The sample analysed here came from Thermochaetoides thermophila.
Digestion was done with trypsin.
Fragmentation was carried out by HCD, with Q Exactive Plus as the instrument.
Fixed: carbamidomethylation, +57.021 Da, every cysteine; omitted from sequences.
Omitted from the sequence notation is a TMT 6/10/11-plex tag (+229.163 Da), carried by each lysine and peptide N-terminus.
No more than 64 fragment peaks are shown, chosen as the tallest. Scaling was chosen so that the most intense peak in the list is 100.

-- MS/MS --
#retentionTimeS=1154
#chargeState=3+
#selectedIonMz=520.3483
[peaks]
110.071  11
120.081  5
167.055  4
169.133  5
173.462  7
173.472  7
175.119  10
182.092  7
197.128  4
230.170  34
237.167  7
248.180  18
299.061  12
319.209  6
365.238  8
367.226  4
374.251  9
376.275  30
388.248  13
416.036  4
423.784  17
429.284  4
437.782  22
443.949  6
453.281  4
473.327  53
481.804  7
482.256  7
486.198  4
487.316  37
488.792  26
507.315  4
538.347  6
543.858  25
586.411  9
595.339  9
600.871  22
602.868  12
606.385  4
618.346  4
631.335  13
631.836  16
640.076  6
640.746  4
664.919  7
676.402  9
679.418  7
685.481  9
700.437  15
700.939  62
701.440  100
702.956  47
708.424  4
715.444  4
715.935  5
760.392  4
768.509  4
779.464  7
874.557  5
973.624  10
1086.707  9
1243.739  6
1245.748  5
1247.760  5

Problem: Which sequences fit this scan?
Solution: KGMVVLPK
Estimated probability: 99%
Also possible: none

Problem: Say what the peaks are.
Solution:
473.327 y2
487.316 b5^2+
230.170 whole tag
376.275 y1
543.858 b6^2+
437.782 b4^2+
388.248 b3^2+
973.624 b5
586.411 y3
685.481 y4
1086.707 b6
237.167 y2^2+
874.557 b4

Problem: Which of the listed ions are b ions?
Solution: b3, b4, b5 and b6.

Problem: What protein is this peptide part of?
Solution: GTP-binding protein 1-like protein (CTHT_0071710, G0SFQ3, Chaetomium thermophilum), residues 499 to 506.

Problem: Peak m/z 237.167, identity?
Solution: m/z 237.167 represents y2^2+, namely the last 2 residues (PK), charge 2+.

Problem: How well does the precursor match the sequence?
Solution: m/z (calc) = 520.3489; error = -1.2 ppm.